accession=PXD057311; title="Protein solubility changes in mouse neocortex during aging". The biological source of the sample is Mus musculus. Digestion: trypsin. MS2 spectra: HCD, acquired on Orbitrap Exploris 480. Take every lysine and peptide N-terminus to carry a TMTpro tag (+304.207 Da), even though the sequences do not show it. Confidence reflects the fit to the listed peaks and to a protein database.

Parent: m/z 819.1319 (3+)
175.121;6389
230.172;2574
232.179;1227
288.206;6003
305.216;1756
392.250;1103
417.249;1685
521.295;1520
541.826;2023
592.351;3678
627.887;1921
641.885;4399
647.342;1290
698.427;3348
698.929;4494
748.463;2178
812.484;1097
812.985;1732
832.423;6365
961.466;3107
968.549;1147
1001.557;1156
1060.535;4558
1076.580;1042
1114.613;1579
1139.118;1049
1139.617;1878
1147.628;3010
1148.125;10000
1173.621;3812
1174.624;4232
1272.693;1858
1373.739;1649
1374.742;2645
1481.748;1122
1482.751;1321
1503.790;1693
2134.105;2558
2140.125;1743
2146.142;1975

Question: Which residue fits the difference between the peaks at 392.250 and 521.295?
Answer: The gap equals 129.045 and corresponds to glutamate (E), which has a residue mass of 129.043.

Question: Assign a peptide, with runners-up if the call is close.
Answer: SEKETVIVEGQTEEIR
Confidence: very high
Other candidates: -

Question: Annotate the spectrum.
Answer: {"175.121": "y1", "288.206": "y2", "417.249": "y3", "647.342": "y5", "832.423": "y7", "961.466": "y8", "1060.535": "y9", "1173.621": "y10", "1272.693": "y11", "1373.739": "y12", "392.250": "b1", "521.295": "b2", "541.826": "b4++", "592.351": "b5++", "641.885": "b6++", "698.427": "b7++", "812.484": "b9++", "305.216": "intact tag", "698.929": "b7++ M+1", "812.985": "b9++ M+1", "1174.624": "y10 M+1", "1374.742": "y12 M+1"}

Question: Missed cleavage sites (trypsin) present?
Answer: Missed cleavages: 1; C-terminal to K3.